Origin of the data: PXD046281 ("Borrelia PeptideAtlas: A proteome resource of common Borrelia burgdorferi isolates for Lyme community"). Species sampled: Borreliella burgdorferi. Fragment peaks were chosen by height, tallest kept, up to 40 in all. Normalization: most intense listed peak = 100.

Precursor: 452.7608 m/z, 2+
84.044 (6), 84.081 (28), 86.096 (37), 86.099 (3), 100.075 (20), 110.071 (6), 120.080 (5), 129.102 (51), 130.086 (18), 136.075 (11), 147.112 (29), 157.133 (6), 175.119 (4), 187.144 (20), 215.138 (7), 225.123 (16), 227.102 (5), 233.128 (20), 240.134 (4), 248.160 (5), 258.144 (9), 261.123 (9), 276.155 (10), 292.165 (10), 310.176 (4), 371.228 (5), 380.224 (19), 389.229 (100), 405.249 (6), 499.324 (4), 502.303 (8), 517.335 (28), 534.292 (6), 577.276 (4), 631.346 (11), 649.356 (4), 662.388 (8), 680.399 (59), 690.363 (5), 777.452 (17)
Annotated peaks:
- a1, 84.044
- immonium K-NH3, 84.081
- immonium L/I, 86.096
- y1-H2O, 129.102
- y1-NH3, 130.086
- immonium Y, 136.075
- y1, 147.112
- b2, 225.123
- internal KY, 292.165
- y3-H2O, 371.228
- y3, 389.229
- internal LKY, 405.249
- y4-H2O, 534.292
- y5-H2O, 662.388
- y5, 680.399
Plausible peptides:
1) [-18.0106]-ELKYEIK	65%
2) [-18.0106]-ELYKEIK	25%
Two adjacent residues could be the other way round.